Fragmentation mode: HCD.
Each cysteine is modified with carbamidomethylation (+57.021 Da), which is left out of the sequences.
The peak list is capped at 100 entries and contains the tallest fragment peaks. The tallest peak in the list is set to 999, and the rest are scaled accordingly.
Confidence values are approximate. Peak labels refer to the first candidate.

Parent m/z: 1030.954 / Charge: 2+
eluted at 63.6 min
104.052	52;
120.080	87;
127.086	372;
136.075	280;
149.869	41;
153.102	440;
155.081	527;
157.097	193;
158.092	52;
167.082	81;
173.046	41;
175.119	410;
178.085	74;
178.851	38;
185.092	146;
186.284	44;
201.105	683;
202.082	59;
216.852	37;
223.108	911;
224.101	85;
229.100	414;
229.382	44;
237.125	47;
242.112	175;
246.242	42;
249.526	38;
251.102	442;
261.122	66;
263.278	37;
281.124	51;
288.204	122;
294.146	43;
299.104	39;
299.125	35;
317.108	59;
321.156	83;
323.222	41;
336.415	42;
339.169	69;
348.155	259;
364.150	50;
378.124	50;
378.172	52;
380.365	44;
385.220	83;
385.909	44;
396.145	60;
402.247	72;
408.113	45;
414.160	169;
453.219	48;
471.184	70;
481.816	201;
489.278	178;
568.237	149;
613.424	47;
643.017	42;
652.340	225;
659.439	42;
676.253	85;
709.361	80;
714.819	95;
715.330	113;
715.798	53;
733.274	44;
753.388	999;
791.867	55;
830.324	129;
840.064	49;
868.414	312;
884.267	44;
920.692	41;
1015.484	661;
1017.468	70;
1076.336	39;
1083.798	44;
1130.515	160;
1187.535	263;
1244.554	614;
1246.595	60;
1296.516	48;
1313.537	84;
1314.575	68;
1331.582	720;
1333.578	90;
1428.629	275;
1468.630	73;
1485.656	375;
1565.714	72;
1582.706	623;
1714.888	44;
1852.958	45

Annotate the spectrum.
104.05  imm M
120.08  imm F
127.09  internal PG-CO
136.08  imm Y
155.08  internal PG
157.10  internal PS-CO
158.09  y1-NH3
167.08  internal PS-H2O
175.12  y1
185.09  internal PS
201.11  internal PM-CO
202.08  internal SN
223.11  a2
224.10  internal GPS-H2O
229.10  internal PM
242.11  internal GPS
251.10  b2
261.12  internal YP
288.20  y2
317.11  internal SGGD
339.17  internal PGPS
348.16  b3
364.15  internal FDT
385.22  y3-NH3
402.25  y3
414.16  internal PSGGD
489.28  y4
652.34  y5
714.82  y13++
753.39  y6
791.87  y15++
868.41  y7
1015.48  y8
1130.52  y9
1187.54  y10
1244.55  y11
1314.58  y12-NH3
1331.58  y12
1428.63  y13
1468.63  y14-NH3
1485.66  y14
1582.71  y15

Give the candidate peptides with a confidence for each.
{"SYPMPGPSGGDFDTYSNIR": "99%"}

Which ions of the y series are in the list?
y1, y2, y3, y4, y5, y6, y7, y8, y9, y10, y11, y12, y13, y14 and y15.

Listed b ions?
b2 and b3.

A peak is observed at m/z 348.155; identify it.
For m/z 348.155, the assignment is b3: the first 3 residues (SYP), charge 1+.

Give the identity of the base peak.
The ion y6 accounts for m/z 753.388: the last 6 residues (TYSNIR), charge 1+.